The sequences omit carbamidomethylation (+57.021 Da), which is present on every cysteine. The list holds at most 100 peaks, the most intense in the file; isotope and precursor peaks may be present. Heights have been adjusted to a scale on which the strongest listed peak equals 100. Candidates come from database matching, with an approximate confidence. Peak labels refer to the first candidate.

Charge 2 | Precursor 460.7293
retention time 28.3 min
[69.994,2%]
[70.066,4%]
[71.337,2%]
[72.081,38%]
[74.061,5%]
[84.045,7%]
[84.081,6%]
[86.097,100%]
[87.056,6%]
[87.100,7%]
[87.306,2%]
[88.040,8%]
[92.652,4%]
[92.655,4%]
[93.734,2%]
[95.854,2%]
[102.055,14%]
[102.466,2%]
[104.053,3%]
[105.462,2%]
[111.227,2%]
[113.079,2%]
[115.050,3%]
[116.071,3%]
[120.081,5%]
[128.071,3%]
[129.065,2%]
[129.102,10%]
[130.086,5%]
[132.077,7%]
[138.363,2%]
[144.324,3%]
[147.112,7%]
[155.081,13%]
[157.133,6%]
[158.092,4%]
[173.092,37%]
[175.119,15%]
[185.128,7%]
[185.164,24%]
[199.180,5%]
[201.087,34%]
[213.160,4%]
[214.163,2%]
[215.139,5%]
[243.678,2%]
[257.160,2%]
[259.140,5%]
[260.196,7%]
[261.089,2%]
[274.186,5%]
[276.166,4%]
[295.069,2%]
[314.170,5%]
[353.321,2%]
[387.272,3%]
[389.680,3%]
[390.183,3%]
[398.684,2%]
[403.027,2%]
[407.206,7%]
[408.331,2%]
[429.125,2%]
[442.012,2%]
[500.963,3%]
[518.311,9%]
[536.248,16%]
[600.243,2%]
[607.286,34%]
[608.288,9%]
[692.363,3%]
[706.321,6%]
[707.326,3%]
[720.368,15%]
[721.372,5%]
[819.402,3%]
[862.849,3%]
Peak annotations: 175.119 (y1) | 276.166 (y2) | 407.206 (y3) | 536.248 (y4) | 607.286 (y5) | 720.368 (y6) | 201.087 (b2) | 314.170 (b3) | 158.092 (y1-NH3) | 259.140 (y2-NH3) | 390.183 (y3-NH3) | 173.092 (a2) | 157.133 (int(IA-CO)) | 185.128 (int(IA)) | 261.089 (int(EM)) | 74.061 (immonium T) | 84.045 (immonium E-H2O) | 86.097 (immonium L/I) | 102.055 (immonium E) | 104.053 (immonium M) | 87.100 (immonium L/I+i) | 608.288 (y5+i) | 721.372 (y6+i)
Matches:
#1 AEIAEMTR (confident)
Chemical formula: C37H65N11O14S; Theoretical neutral mass: 919.4433 Da; Share of listed intensity explained: 57%; Bonds covered: 6 of 7; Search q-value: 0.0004; Protein: Keratin, type II cytoskeletal 8-like (LOC115583920, A0A671XHD7); Neutral mass: 919.444 Da; Order taken from the database: A1-E2

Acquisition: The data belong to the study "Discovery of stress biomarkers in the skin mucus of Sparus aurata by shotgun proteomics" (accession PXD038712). This one is from Sparus aurata. Experimental condition: material: skin mucus; treatment: hypoxia. The peptides result from digestion with trypsin. The mass spectrometer used for acquisition was Q Exactive.